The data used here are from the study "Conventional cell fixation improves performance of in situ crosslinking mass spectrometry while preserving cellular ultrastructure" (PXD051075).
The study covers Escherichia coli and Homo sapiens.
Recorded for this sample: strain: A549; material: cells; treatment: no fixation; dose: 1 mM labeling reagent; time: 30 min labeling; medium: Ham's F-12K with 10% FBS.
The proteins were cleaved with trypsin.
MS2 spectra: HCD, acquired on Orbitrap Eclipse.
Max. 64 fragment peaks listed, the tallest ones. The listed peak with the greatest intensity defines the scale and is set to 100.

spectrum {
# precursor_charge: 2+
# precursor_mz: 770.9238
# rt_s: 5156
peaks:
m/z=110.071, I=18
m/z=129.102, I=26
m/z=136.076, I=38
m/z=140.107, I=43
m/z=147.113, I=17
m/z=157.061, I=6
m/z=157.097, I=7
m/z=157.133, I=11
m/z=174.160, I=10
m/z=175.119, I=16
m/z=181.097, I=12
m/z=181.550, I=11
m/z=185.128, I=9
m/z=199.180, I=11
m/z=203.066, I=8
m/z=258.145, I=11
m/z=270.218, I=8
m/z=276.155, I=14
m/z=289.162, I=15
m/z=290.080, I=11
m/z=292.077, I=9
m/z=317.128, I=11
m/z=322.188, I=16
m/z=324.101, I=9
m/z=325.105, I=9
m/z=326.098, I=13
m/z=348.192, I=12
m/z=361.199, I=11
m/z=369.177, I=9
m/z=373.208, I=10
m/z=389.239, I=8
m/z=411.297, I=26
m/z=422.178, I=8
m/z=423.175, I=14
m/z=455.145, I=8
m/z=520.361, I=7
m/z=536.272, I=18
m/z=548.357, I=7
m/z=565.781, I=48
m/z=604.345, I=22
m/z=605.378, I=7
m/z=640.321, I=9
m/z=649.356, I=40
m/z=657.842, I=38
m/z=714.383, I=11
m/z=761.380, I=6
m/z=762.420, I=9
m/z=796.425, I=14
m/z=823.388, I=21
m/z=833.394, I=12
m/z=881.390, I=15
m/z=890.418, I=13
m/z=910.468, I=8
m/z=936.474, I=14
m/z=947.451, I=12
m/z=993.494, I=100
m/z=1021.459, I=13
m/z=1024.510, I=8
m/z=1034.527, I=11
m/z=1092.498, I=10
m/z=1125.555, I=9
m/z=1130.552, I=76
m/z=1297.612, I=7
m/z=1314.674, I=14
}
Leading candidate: ILK(+56.03)HGINC(+57.02)FINR (0.90)
Modified residues: propionylation on K3 and carbamidomethylation on C8; Molecular formula: C69H113N21O17S; Monoisotopic mass: 1539.8344 Da; Error: -0.9 ppm; Source protein: T-complex protein 1 subunit beta (CCT2, P78371); Residues: 282-293; Species: Homo sapiens; Observed mass: 1539.833 Da
Peak identities:
110.071 → H immonium
175.119 → y1
199.180 → a2
289.162 → y2
322.188 → internal K(+56.03)H
411.297 → b3
520.361 → a4
548.357 → b4
565.781 → y9^2+
605.378 → b5
657.842 → y10^2+
714.383 → y11^2+
823.388 → y6
936.474 → y7
993.494 → y8
1130.552 → y9
1314.674 → y10